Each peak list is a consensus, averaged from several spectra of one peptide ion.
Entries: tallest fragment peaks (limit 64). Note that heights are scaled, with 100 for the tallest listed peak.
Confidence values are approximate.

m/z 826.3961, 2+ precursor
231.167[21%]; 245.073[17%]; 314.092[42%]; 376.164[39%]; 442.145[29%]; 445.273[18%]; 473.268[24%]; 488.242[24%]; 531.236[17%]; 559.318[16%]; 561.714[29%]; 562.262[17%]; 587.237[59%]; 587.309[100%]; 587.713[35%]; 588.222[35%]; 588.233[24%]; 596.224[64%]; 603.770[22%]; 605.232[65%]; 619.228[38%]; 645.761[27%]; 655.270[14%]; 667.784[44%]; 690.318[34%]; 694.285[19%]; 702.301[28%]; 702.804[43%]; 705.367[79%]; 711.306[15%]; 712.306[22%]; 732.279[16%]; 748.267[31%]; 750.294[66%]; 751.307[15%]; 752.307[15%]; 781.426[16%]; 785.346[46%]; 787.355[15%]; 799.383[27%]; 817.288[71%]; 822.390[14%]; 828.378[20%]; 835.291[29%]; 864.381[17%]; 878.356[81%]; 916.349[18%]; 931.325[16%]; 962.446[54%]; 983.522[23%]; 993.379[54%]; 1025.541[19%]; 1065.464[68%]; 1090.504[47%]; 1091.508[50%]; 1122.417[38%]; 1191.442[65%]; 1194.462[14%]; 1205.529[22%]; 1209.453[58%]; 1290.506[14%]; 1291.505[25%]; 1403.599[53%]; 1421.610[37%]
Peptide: LVPYNPDYQDESVL
Match confidence: 0.99
PTMs: none
Calculated mass: 1650.7777 Da
Explained intensity: 36%
Bonds covered: 7 of 13
Explained peaks:
231.17: y2
445.27: a4
473.27: b4
559.32: a5
562.26: y5
587.24: int(PYNPD)
587.31: b5
619.23: int(PDYQD)
690.32: y6
748.27: int(PDYQDE)
750.29: int(PYNPDY)
751.31: int(PYNPDY) M+1
799.38: b7
962.45: b8
1065.46: y9
1090.50: b9
1091.51: b9 M+1
1205.53: b10
1403.60: b12-H2O
1421.61: b12

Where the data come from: The sample derives from Zea mays. Dissociation method: CID.